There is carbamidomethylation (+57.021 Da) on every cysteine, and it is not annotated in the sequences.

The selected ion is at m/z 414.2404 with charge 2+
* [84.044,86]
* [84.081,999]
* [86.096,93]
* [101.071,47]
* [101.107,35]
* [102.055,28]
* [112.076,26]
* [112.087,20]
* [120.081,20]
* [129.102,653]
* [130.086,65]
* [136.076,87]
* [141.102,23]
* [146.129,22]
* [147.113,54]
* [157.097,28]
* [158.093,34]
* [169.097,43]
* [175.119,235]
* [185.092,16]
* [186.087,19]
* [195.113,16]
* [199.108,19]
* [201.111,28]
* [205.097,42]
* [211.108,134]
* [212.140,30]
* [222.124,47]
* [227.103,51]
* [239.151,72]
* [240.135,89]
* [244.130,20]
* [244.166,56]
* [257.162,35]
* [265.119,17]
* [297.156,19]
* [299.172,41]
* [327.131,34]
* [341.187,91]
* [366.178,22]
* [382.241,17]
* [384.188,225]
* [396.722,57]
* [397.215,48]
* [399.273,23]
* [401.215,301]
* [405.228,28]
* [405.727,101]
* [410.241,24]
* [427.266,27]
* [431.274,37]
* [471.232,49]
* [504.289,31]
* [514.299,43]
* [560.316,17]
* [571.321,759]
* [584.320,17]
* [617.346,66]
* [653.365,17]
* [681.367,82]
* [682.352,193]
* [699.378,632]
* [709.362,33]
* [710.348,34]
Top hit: KQGIPER
ID confidence: 0.99
Bond coverage: 5 of 6; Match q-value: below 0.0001
Peak assignments:
84.044  Imm-E-18
84.081  Imm-K-17
86.096  Imm-L/I
101.071  Imm-Q
101.107  a1
102.055  Imm-E
112.087  Imm-R-17
158.093  y1-17
175.119  y1
186.087  QG internal
199.108  PE-28 internal
227.103  PE internal
239.151  b2-18
240.135  b2-17
257.162  b2
297.156  b3-17
299.172  QGI internal
341.187  y6-18^2
384.188  y3-17
399.273  a4
401.215  y3
405.727  p-17^2
410.241  b4-17
427.266  b4
514.299  y4
571.321  y5
653.365  b6
681.367  y6-18
682.352  y6-17
699.378  y6

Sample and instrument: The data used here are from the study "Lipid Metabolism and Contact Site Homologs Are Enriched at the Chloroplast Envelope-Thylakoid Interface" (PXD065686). The sample material stems from Lathyrus oleraceus. Conditions of this sample: material: chloroplast membrane fraction; extract: sucrose gradient membrane fraction, in-gel tryptic digest. Enzyme: trypsin. Instrument = Orbitrap Eclipse.